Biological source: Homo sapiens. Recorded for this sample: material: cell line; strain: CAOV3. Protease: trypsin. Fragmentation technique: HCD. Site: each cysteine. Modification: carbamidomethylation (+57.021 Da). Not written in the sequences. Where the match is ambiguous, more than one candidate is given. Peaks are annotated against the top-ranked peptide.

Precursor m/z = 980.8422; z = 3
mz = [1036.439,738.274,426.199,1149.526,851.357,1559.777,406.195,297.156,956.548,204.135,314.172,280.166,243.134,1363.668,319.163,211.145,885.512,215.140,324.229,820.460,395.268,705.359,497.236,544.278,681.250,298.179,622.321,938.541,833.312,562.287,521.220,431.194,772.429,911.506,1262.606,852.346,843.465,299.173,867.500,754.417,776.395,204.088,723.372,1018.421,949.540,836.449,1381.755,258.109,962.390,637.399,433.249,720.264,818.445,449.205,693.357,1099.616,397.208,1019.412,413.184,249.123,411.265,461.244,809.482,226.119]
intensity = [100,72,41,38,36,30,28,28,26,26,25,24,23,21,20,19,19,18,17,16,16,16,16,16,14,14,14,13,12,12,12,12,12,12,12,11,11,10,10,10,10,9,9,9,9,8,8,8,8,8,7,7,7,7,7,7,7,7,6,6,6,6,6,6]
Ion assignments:
y2 204.135
y3 319.163
y4 406.195
y5 521.220
y6 681.250
y7 738.274
y8 851.357
y10 1036.439
y11 1149.526
y12 1262.606
y13 1363.668
y15 1559.777
b2 243.134
b3 314.172
b4 461.244
b5 562.287
b7 772.429
b8 885.512
b9 956.548
b13 1381.755
y7-H2O 720.264
y9-NH3 962.390
y10-H2O 1018.421
y10-NH3 1019.412
b5-H2O 544.278
b7-H2O 754.417
b8-H2O 867.500
b9-H2O 938.541
a2 215.140
a4 433.249
PL internal 211.145
FT internal 249.123
QE internal 258.109
PVT-H2O internal 280.166
PAQ internal 297.156
PVT internal 298.179
LGQ internal 299.173
PLL internal 324.229
PLLA internal 395.268
PAQE internal 426.199
EAFT internal 449.205
PAQEPV internal 622.321
What it could be:
* IEAFTPLLAPAQEPVTLLGQIGCDSN[Deamidated]GK | 0.99
Formula: C130H210N32O43S
Calculated monoisotopic mass: 2939.4950 Da
Intensity explained: 80%
Cleavages seen: 19 of 27
Source protein: DNA polymerase alpha subunit B (POLA2, Q14181)
Neutral mass: 2939.505 Da
Residues the ladder does not order: I1-E2, P6-L7, P10-E13, P14-V15, G19-Q20, G27-K28